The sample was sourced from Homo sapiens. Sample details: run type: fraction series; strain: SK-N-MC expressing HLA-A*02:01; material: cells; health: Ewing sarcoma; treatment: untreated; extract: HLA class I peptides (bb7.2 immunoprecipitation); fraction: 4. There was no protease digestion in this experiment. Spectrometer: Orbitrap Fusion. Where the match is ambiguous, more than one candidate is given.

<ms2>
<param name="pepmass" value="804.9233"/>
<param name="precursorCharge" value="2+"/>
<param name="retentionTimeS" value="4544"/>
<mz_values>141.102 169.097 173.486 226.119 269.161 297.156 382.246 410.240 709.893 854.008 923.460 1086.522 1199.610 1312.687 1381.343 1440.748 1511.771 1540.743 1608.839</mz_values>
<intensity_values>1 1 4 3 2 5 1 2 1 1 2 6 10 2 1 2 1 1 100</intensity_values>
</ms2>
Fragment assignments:
923.460  y8+
1086.522  y9+
1199.610  y10+
1312.687  y11+
1440.748  y13+
169.097  b2+
226.119  b3+
297.156  b4+
410.240  b5+
709.893  b13++
141.102  a2+
269.161  a4+
382.246  a5+
1608.839  precursor+
Hits: {"PAGAIIYTSRFQLGD": "99%"}
Chemical formula: C73H113N19O22 | Calculated mass: 1607.8308 Da | Protein's organism: Homo sapiens | Order not fixed by the main ion series: P1-A2, T8-L13, G14-D15